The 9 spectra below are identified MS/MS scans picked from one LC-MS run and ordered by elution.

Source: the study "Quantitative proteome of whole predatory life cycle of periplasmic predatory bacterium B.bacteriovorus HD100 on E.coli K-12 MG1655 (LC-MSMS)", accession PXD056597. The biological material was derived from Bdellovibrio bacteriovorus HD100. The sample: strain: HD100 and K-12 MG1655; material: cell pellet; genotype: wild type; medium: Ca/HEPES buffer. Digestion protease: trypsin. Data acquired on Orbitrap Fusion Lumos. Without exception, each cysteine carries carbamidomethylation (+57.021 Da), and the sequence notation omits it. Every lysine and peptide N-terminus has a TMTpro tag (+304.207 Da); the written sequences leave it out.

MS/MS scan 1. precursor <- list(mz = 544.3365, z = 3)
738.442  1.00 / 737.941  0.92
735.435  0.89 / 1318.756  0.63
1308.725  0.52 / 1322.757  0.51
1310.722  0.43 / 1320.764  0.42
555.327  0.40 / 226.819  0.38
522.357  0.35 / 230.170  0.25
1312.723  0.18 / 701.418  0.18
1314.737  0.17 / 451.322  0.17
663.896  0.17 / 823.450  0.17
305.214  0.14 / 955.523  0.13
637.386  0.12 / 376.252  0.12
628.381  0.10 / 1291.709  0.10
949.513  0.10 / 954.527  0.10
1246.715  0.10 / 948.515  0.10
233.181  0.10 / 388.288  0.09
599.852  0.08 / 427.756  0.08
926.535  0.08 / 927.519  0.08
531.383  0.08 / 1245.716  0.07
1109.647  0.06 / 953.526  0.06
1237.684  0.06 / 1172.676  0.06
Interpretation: AKGEDAK, probability 99%
Measured neutral mass: 1629.988 Da
Peaks accounted for: b5 2+ 555.327; y2 522.357; y1 451.322; y5 823.450; intact tag 305.214; y3 637.386; b1 376.252; y6 2+ 628.381; b5 1109.647

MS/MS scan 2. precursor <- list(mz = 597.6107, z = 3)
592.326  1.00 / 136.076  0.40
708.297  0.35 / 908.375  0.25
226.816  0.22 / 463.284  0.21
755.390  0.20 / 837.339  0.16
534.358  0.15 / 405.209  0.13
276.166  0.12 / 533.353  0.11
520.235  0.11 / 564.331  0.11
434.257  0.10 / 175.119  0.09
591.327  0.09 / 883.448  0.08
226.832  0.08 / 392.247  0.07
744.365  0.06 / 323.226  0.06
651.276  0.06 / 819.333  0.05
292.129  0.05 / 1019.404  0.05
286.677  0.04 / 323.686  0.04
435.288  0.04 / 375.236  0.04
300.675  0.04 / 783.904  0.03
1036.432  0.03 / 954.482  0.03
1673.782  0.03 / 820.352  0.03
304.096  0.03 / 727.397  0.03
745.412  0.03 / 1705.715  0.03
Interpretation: SAEYQAEGMDETR, probability 99%
Measured neutral mass: 1789.810 Da
Peaks accounted for: b3 592.326; imm(Y) 136.076; y6 708.297; y8 908.375; b2 463.284; b4 755.390; y7 837.339; y3 405.209; y2 276.166; y4 520.235; a3 564.331; y1 175.119; b5 883.448; b1 392.247; y5 651.276; y7-H2O 819.333; int YQ 292.129; y9-NH3 1019.404; a2 435.288; y9 1036.432; b6 954.482; int GMD 304.096; a4 727.397

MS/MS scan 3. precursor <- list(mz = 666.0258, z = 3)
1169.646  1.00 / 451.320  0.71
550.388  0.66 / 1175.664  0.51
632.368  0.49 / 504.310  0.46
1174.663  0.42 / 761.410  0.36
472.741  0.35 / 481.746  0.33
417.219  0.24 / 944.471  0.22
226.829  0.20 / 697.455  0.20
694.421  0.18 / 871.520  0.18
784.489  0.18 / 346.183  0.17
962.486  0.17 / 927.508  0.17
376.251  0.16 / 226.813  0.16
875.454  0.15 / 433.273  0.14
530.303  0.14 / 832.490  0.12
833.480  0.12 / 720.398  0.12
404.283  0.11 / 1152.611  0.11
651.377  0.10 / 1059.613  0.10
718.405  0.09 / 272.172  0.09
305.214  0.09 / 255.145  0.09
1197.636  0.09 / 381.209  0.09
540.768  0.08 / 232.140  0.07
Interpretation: AGAQENSYSSFVK, probability 99%
Measured neutral mass: 1995.056 Da
Peaks accounted for: y1 451.320; y2 550.388; b4 632.368; b3 504.310; b5 761.410; b7-H2O 944.471; y3 697.455; y5 871.520; y4 784.489; b7 962.486; b1 376.251; b6 875.454; b2 433.273; intact tag 305.214

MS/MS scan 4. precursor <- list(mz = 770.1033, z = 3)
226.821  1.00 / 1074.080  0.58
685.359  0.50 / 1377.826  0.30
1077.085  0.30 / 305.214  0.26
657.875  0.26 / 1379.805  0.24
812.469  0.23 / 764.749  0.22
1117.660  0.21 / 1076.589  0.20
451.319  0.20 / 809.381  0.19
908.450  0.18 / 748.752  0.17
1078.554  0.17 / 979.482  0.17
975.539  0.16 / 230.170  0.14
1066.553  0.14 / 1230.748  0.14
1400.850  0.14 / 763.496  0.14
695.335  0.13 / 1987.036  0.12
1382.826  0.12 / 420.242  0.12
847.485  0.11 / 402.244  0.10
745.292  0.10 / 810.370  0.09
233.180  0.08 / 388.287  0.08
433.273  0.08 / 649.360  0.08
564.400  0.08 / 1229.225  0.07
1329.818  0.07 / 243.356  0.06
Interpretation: DSMGNVAVIKPGEVQR, probability 99%
Measured neutral mass: 2307.288 Da
Peaks accounted for: y6 685.359; intact tag 305.214; b10 2+ 812.469; y7 1117.660; b5 809.381; b6 908.450; b8 1078.554; b7 979.482; y8 1230.748; y10 1400.850; b4 695.335; y10-H2O 1382.826; b1 420.242; y3 402.244; y9 1329.818

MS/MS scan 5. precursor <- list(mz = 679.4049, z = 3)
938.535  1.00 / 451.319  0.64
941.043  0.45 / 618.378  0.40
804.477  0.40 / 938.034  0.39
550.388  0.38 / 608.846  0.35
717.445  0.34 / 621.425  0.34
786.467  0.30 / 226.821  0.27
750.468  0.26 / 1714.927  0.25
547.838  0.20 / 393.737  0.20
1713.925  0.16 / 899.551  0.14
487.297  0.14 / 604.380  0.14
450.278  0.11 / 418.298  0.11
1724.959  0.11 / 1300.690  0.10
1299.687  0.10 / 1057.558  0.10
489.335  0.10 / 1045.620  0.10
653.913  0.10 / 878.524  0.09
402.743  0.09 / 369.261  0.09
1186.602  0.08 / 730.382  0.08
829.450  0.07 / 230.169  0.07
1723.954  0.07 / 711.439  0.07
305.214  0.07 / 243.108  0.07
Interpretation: KIEDLVNEQIAR, probability 90%
Measured neutral mass: 2035.193 Da
Peaks accounted for: b4 2+ 547.838; y4 487.297; b5 2+ 604.380; y11 isotope 1300.690; y11 1299.687; y9 1057.558; b6 2+ 653.913; b1 2+ 369.261; y10 1186.602; y6 730.382; y7 829.450; intact tag 305.214

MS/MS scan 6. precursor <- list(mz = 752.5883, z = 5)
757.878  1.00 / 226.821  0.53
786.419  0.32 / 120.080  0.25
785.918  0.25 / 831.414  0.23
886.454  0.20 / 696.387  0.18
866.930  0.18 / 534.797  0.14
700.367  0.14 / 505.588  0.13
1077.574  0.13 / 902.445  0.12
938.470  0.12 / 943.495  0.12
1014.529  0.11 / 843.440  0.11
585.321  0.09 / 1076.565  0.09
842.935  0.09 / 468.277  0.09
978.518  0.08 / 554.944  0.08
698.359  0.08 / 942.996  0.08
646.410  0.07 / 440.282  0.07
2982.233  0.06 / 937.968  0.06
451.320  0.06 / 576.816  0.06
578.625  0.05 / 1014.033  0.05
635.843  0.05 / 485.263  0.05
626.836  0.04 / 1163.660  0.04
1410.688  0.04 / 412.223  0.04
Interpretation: RHDGQAVTTEDFAAAISNPNNKDFTQFR, probability 99%
Measured neutral mass: 3757.905 Da
Peaks accounted for: b11 2+ 757.878; y10 2+ isotope 786.419; imm(F) 120.080; y10 2+ 785.918; b12 2+ 831.414; y12 2+ 886.454; b13 2+ 866.930; b7 2+ 534.797; b10 2+ 700.367; b11 3+ 505.588; b14 2+ 902.445; b15 2+ isotope 938.470; y13 2+ isotope 943.495; y15 2+ isotope 1014.529; y11 2+ isotope 843.440; b8 2+ 585.321; y11 2+ 842.935; y14 2+ 978.518; y5 698.359; y13 2+ 942.996; b15 2+ 937.968; y15 2+ 1014.033; b9 2+ 635.843; b6 2+ 485.263; b9-H2O 2+ 626.836

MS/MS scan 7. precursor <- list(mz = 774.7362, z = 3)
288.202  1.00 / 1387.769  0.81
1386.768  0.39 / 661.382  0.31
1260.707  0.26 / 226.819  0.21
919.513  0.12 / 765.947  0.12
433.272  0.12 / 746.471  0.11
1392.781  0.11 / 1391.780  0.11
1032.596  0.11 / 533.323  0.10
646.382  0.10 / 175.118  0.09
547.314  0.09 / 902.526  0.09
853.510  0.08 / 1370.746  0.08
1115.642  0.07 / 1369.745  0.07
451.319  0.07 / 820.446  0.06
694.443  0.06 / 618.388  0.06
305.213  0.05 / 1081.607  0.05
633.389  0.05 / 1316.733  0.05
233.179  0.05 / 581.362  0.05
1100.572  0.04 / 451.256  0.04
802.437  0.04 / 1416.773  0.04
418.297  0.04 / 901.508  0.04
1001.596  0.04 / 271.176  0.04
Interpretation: YLLCNADEGEPGTFK, probability 90%
Measured neutral mass: 2321.187 Da
Peaks accounted for: y5 853.510; y1 451.319; b3 694.443; intact tag 305.213; b2 581.362
Likely also present: QNVSSVIIDLR (2+), giving y1 175.118; y2 288.202; b2 547.314; b3 646.382; b5 820.446; y8 902.526; b6 919.513; y9 1001.596; b7 1032.596; y10 1115.642; b9 1260.707

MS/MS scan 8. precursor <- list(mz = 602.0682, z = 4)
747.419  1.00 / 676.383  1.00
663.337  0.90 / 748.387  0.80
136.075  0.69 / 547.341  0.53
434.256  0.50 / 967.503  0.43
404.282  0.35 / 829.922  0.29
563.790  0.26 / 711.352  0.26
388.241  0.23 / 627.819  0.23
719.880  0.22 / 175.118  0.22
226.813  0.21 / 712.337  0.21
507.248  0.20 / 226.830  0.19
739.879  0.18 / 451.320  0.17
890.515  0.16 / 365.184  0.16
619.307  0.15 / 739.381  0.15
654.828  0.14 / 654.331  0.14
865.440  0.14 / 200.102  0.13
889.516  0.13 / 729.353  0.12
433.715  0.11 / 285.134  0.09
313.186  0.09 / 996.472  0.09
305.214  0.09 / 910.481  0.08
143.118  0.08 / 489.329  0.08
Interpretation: ELEAYGIAQIFHPEDGRR, probability 99%
Measured neutral mass: 2404.244 Da
Peaks accounted for: b4 747.419; b3 676.383; y11 2+ 663.337; y13 2+ 748.387; imm(Y) 136.075; b2 547.341; b1 434.256; b6 967.503; y14 2+ 829.922; y9 2+ 563.790; y6-H2O 711.352; y3 388.241; y10 2+ 627.819; y12 2+ 719.880; y1 175.118; y6-NH3 712.337; y8 2+ 507.248; y13-NH3 2+ 739.879; y6 2+ 365.184; y10-NH3 2+ 619.307; y13-H2O 2+ 739.381; y11-NH3 2+ 654.828; y11-H2O 2+ 654.331; y15 2+ 865.440; int AQ 200.102; y7 2+ 433.715; int FH 285.134; int IAQ 313.186; intact tag 305.214; b5 910.481

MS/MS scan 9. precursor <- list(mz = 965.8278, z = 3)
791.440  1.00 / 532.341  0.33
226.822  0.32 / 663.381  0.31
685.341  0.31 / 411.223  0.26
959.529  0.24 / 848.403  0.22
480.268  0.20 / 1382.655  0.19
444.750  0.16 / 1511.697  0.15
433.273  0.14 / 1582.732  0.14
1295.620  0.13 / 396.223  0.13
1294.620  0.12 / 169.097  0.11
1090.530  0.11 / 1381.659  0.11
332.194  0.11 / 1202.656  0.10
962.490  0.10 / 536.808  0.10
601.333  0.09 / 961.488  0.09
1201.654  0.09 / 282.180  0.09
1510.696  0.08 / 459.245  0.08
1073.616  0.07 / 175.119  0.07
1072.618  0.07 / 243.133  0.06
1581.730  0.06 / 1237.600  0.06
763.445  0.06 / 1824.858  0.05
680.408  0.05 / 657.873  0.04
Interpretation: QVMQPAIELAESGFEIYPEFHR, probability 99%
Measured neutral mass: 2894.462 Da
Peaks accounted for: b4 791.440; b2 532.341; b3 663.381; y5 685.341; int PAIE 411.223; b6 959.529; y6 848.403; y12 isotope 1511.697; b1 433.273; y10 isotope 1295.620; y10 1294.620; int PA 169.097; y8 1090.530; y11 1381.659; b8 isotope 1202.656; y7 isotope 962.490; y7 961.488; b8 1201.654; int PAI 282.180; y12 1510.696; y3 459.245; b7 isotope 1073.616; y1 175.119; b7 1072.618; int IE 243.133; y13 1581.730; y9 1237.600; a4 763.445